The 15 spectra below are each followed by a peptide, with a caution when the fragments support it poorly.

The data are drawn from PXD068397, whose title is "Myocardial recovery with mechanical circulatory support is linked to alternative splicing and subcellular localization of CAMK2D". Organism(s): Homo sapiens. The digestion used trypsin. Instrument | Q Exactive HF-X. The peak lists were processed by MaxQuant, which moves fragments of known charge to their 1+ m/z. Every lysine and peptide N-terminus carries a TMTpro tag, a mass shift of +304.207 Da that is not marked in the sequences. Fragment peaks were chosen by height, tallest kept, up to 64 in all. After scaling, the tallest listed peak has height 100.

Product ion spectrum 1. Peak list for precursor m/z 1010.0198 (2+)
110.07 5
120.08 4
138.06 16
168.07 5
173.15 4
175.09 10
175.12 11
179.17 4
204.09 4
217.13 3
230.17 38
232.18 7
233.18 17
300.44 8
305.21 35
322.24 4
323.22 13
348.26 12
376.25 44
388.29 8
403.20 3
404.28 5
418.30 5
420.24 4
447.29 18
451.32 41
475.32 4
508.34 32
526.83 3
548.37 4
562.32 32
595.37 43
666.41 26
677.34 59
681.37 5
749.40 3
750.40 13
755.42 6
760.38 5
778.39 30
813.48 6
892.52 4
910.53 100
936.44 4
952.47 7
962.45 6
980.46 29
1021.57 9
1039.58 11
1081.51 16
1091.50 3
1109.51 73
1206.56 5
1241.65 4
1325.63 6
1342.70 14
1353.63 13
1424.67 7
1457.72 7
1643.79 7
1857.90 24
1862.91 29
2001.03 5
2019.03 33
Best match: no confident match

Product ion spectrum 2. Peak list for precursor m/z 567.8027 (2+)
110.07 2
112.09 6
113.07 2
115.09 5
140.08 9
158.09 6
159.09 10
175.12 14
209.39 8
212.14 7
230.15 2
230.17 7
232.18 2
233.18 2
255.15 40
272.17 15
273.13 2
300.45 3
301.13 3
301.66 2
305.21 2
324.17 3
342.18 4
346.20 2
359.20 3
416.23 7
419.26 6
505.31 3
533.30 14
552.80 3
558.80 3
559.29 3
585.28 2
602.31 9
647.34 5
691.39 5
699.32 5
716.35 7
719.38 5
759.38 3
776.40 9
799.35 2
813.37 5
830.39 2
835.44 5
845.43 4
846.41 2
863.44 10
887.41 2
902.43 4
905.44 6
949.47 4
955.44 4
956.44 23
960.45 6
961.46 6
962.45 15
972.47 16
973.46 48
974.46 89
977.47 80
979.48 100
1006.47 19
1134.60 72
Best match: NNWGSPR (fairly confident, 95%)
Identified fragments: {"112.09": "R-NH3 immonium", "158.09": "y1-NH3", "159.09": "W immonium", "175.12": "y1", "255.15": "y2-NH3", "272.17": "y2", "305.21": "tag ion", "342.18": "y3-NH3", "359.20": "y3", "416.23": "y4", "419.26": "b1", "505.31": "a2", "533.30": "b2", "558.80": "precursor-H2O²⁺", "559.29": "precursor-NH3²⁺", "585.28": "y5-NH3", "602.31": "y5", "691.39": "a3", "699.32": "y6-NH3", "716.35": "y6", "719.38": "b3", "759.38": "b4-NH3", "776.40": "b4", "835.44": "a5", "845.43": "b5-H2O", "846.41": "b5-NH3", "863.44": "b5", "1134.60": "precursor"}

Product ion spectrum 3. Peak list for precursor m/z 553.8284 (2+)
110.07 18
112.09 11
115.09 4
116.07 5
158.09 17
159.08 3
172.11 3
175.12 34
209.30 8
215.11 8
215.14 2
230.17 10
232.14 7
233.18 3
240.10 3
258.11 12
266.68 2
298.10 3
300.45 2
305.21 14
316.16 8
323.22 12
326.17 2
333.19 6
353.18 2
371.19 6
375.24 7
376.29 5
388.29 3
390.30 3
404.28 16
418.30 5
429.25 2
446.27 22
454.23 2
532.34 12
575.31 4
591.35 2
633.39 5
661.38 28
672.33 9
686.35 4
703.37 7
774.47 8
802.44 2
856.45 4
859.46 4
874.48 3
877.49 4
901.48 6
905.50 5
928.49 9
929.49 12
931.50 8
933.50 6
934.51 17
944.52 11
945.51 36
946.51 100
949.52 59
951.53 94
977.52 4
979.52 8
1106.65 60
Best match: VQELTGR (fairly confident, 90%)
Identified fragments: {"112.09": "R-NH3 immonium", "158.09": "y1-NH3", "175.12": "y1", "215.11": "y2-NH3", "232.14": "y2", "305.21": "tag ion", "316.16": "y3-NH3", "333.19": "y3", "353.18": "internal QEL-H2O", "371.19": "internal QEL", "376.29": "a1", "404.28": "b1", "429.25": "y4-NH3", "446.27": "y4", "532.34": "b2", "575.31": "y5", "633.39": "a3", "661.38": "b3", "686.35": "y6-NH3", "703.37": "y6", "774.47": "b4", "1106.65": "precursor"}

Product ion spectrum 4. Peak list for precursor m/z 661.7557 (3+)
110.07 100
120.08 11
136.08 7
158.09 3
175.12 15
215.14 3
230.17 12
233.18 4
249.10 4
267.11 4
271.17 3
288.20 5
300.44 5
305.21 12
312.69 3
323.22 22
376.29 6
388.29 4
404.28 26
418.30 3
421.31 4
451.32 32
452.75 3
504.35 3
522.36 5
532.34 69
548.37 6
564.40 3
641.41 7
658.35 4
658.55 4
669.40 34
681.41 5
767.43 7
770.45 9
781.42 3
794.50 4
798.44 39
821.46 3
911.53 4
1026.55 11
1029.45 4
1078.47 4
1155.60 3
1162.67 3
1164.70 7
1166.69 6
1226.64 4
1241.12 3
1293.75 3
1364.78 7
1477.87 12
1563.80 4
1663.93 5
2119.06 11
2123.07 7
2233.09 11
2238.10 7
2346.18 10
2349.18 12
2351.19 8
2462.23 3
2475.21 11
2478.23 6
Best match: none found

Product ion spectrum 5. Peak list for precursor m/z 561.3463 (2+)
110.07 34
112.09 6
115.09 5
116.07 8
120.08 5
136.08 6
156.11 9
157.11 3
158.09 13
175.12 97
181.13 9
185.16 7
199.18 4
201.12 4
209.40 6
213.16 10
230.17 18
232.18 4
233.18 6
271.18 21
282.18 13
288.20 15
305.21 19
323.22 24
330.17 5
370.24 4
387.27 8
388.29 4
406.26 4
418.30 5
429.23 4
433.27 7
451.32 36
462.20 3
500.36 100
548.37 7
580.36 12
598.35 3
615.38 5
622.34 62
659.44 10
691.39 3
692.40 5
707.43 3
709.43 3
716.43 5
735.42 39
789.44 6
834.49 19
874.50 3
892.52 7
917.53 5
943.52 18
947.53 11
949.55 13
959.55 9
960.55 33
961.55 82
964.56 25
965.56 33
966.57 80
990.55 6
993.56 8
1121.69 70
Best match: TTDIVIR (fairly confident, 90%)
Identified fragments: {"112.09": "R-NH3 immonium", "157.11": "y1-H2O", "158.09": "y1-NH3", "175.12": "y1", "271.18": "y2-NH3", "288.20": "y2", "305.21": "tag ion", "330.17": "internal TDI", "370.24": "y3-NH3", "387.27": "y3", "406.26": "b1", "429.23": "internal TDIV", "500.36": "y4", "598.35": "y5-NH3", "615.38": "y5", "622.34": "b3", "707.43": "a4", "716.43": "y6", "735.42": "b4", "834.49": "b5", "1121.69": "precursor"}

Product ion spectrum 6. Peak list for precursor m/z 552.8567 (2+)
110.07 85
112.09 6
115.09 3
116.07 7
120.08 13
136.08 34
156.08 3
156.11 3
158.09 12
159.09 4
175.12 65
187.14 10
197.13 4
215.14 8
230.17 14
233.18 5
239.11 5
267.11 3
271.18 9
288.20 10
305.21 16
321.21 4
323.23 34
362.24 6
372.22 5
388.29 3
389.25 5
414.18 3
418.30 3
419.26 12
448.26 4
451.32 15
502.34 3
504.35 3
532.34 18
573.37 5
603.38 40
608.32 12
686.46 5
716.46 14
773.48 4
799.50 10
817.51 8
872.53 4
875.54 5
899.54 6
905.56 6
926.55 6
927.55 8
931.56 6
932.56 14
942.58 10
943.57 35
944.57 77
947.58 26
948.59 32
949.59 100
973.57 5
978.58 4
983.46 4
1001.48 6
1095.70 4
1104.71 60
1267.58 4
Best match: NLAITLR (fairly confident, 90%)
Identified fragments: {"112.09": "R-NH3 immonium", "158.09": "y1-NH3", "175.12": "y1", "271.18": "y2-NH3", "288.20": "y2", "305.21": "tag ion", "372.22": "y3-NH3", "389.25": "y3", "419.26": "b1", "502.34": "y4", "504.35": "a2", "532.34": "b2", "573.37": "y5", "603.38": "b3", "686.46": "y6", "716.46": "b4", "799.50": "b5-H2O", "817.51": "b5", "1104.71": "precursor"}

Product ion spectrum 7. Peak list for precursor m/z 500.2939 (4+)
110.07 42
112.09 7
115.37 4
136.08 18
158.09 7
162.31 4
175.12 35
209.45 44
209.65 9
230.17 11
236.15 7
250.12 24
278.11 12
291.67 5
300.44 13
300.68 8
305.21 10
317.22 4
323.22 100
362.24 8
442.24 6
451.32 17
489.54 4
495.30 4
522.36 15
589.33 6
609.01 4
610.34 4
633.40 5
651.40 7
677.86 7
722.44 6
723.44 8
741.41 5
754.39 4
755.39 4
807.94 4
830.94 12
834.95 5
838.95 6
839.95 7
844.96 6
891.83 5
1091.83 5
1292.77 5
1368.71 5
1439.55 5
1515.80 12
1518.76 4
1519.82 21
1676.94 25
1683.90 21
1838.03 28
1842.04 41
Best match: unknown

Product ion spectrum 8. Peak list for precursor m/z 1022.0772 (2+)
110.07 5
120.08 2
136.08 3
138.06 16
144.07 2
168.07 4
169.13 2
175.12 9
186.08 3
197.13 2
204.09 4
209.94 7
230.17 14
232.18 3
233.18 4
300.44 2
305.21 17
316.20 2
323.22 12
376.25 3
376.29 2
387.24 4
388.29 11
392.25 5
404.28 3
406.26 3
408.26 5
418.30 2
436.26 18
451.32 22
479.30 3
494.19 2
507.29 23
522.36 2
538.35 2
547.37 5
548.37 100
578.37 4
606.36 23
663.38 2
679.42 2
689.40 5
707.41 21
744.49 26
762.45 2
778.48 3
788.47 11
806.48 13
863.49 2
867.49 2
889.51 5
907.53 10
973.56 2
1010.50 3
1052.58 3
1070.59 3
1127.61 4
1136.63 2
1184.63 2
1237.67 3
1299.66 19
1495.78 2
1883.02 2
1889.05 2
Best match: no peptide assigned

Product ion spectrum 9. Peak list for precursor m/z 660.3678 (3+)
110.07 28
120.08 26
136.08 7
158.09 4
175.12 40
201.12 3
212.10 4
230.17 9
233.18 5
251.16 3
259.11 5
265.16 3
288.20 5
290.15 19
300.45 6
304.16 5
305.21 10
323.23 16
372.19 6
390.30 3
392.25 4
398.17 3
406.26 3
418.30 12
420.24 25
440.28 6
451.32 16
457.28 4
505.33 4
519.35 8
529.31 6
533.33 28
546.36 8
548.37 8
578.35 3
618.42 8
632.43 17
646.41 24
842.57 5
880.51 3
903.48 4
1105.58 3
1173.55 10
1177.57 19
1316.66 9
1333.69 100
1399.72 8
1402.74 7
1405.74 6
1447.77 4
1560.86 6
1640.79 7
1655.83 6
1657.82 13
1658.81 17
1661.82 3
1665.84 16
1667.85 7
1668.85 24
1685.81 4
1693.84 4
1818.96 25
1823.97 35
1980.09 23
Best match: not identified

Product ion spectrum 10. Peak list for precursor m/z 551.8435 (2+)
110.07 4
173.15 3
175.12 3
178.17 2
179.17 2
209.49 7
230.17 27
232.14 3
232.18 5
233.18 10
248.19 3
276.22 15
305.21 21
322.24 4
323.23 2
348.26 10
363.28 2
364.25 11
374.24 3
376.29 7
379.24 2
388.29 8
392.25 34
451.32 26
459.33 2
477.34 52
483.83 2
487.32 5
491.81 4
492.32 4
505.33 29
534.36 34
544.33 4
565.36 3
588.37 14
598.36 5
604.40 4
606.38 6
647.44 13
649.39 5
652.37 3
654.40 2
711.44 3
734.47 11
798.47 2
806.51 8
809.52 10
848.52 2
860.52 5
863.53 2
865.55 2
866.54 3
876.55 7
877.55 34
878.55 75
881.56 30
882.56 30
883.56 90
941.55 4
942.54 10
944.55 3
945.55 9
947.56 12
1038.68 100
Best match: no peptide assigned

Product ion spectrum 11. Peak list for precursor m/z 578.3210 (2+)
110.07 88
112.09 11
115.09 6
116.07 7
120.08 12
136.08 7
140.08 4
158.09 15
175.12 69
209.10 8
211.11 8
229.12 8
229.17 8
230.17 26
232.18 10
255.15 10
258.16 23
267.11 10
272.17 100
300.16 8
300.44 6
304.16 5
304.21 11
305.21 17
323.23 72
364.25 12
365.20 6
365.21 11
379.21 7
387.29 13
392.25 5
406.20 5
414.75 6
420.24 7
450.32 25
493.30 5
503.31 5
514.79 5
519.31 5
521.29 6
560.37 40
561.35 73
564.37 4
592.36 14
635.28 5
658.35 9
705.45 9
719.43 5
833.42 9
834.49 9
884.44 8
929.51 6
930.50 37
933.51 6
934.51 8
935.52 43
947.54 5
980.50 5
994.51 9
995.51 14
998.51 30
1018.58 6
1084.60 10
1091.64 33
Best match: none found

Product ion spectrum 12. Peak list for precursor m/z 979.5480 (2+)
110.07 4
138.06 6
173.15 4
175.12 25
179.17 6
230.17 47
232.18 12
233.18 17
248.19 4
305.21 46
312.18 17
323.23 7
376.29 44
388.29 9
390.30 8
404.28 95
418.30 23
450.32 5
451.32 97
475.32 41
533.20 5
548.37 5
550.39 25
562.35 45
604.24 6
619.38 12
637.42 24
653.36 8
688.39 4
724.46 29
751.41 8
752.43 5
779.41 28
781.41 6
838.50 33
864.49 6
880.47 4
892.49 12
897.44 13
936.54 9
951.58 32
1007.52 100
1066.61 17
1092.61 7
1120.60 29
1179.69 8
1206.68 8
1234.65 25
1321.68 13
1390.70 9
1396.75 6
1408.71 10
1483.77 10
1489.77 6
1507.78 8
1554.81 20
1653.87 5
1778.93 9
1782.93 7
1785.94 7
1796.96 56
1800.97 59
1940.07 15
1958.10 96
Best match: unknown

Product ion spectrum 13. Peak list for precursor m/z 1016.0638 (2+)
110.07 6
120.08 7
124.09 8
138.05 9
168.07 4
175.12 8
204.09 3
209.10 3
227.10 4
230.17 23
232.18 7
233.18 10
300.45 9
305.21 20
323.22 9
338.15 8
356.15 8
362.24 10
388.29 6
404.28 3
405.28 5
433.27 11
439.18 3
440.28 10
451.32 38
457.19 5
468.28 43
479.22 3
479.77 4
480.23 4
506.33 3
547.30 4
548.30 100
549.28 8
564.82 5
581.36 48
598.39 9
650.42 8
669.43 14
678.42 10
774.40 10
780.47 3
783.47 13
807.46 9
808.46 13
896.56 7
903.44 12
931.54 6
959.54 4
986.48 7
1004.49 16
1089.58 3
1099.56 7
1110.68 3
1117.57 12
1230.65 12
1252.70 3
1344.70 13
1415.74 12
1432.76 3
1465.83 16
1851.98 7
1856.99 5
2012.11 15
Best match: no confident match

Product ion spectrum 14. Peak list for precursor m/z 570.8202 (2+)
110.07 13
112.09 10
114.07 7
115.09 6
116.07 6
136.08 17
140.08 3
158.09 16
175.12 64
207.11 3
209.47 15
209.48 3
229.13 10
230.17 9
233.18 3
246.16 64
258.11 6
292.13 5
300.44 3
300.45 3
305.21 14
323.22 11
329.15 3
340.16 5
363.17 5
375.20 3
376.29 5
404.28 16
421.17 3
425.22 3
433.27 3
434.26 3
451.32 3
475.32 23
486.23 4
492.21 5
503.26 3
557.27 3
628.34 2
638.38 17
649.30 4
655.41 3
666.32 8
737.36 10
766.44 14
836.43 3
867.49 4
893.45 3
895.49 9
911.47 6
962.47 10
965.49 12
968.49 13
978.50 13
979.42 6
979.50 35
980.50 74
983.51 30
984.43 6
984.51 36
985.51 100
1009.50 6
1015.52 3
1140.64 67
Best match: VAYQEAR (fairly confident, 90%)
Identified fragments: {"112.09": "R-NH3 immonium", "136.08": "Y immonium", "158.09": "y1-NH3", "175.12": "y1", "229.13": "y2-NH3", "246.16": "y2", "305.21": "tag ion", "329.15": "internal QEA", "363.17": "internal AYQ", "375.20": "y3", "376.29": "a1", "404.28": "b1", "421.17": "internal YQE", "475.32": "b2", "486.23": "y4-NH3", "492.21": "internal AYQE", "503.26": "y4", "638.38": "b3", "649.30": "y5-NH3", "666.32": "y5", "737.36": "y6", "766.44": "b4", "867.49": "a5", "895.49": "b5", "1140.64": "precursor"}

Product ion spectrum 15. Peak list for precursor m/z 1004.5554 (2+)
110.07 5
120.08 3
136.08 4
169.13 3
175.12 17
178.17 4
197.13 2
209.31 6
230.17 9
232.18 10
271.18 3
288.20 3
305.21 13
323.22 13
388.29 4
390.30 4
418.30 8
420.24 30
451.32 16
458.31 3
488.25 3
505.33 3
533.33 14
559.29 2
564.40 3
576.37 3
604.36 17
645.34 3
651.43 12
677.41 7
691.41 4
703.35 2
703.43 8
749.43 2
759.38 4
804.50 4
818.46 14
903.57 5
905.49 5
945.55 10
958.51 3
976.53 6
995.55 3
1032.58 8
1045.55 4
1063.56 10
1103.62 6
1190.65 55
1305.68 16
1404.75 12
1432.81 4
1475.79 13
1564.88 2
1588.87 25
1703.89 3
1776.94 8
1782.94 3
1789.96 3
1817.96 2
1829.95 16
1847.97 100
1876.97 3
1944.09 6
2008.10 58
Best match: none found